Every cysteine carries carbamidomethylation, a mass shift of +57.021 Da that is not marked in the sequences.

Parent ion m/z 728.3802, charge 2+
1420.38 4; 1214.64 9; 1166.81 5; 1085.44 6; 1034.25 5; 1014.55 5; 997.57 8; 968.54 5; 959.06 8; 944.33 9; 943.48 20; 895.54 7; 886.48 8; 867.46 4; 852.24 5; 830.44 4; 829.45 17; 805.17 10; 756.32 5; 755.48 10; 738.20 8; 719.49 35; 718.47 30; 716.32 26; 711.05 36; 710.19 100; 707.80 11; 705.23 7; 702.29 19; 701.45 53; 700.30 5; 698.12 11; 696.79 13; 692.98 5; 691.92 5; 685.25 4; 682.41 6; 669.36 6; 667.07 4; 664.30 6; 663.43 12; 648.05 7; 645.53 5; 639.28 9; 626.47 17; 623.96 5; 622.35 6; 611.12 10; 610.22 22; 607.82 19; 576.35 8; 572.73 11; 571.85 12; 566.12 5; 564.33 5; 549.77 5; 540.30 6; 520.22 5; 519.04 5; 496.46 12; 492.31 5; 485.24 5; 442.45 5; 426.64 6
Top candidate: LQEAANQPTQTVR
Conf.: confident
Molecular formula: C60H102N20O22 | Calculated monoisotopic mass: 1454.7478 Da | Error: -1.3 ppm | Matched intensity: 33% | Measured neutral mass: 1454.746 Da
Marked peaks:
607.82  y11++
610.22  b6-NH3
611.12  b6-NH3 M+1
701.45  y6
702.29  y6 M+1
719.49  p-H2O++
755.48  b7
756.32  b7 M+1
829.45  y7
830.44  y7 M+1
943.48  y8
944.33  y8 M+1
997.57  y9-NH3
1014.55  y9
1214.64  y11

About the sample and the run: Sample source (organism): Ceratopteris richardii. Conditions of this sample: run type: fraction series; material: frond extract; extract: native extract, size exclusion chromatography. Digestion: trypsin. Source instrument: Orbitrap Fusion. Expect fragment mass errors of up to 0.5 m/z.